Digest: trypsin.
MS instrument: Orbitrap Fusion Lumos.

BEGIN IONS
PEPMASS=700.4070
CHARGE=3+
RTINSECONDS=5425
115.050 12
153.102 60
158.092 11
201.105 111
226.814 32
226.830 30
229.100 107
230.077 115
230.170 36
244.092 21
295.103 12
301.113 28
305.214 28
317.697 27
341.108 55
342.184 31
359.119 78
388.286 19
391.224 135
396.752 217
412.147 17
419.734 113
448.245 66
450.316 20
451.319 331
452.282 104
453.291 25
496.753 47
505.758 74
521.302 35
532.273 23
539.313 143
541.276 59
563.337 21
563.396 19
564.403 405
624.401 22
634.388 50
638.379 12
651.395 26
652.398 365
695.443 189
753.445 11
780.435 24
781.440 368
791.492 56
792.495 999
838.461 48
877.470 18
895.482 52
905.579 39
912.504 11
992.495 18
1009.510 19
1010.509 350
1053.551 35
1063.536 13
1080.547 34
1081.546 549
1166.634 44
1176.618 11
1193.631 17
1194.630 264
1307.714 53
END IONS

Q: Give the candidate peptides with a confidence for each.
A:
1) [TMTpro]-FSLEGGDALIPMLK[TMTpro] (prob. 0.99)

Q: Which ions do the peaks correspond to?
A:
792.50	y4
1081.55	b8
564.40	y2
781.44	b4
652.40	b3
1010.51	b7
451.32	y1
1194.63	b9
396.75	y4(2+)
695.44	y3
539.31	b2
230.08	internal-GGD
201.11	internal-PM-CO
229.10	internal-PM
452.28	b1
359.12	internal-EGGD
1307.71	b10
895.48	b6
634.39	b3-H2O
838.46	b5
1166.63	a9
905.58	y5
1053.55	a8
521.30	b2-H2O
342.18	internal-IPM
301.11	internal-GGDA
305.21	whole tag
453.29	y5(2+)
624.40	a3
244.09	internal-EGG
992.50	b7-H2O
877.47	b6-H2O
1063.54	b8-H2O
115.05	internal-GG
1176.62	b9-H2O
753.45	a4

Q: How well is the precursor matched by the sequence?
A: Calculation gives m/z 700.4071, hence an error of -0.1 ppm.

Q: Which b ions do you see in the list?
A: b1, b2, b3, b4, b5, b6, b7, b8, b9 and b10.

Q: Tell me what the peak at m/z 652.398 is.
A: That peak, m/z 652.398, is b3: the first 3 residues (FSL), charge 1+.

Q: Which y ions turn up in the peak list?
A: y1, y2, y3, y4 and y5.